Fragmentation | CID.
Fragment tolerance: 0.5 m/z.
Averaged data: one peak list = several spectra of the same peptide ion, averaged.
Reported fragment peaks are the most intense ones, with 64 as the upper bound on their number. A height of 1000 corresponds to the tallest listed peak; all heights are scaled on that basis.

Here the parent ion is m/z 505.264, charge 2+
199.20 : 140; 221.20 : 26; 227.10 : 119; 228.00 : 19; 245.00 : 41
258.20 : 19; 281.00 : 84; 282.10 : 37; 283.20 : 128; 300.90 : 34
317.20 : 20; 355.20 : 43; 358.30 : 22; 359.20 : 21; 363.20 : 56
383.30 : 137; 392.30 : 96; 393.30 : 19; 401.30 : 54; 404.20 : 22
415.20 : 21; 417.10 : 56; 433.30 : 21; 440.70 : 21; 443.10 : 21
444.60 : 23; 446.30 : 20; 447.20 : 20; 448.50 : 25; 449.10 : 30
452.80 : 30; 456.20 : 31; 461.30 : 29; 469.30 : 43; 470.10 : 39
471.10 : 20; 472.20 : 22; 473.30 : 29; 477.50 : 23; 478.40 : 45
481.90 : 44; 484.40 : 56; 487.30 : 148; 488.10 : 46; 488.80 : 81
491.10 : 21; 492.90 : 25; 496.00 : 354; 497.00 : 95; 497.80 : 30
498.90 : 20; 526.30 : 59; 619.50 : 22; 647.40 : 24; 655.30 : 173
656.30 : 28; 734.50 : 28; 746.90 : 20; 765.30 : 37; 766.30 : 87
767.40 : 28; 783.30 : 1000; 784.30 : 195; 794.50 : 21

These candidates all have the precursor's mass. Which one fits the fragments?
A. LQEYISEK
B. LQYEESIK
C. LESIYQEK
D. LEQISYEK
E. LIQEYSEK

Final answer: E, LIQEYSEK. Matched b and y ion counts: 4 for A, 1 for B, 5 for C, 5 for D and 11 for E.

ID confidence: 0.99
Identified fragments:
ion	m/z
y3	363.20
y4	526.30
y5	655.30
y6	783.30
y6++	392.30
b2	227.10
b3	355.20
b4	484.40
b5	647.40
b6	734.50
y2-H2O	258.20
y6-H2O	765.30
y6-NH3	766.30
y6-H2O++	383.30
a2	199.20
parent-H2O++	496.00
y5 isotope	656.30
y6-NH3 isotope	767.40
y6 isotope	784.30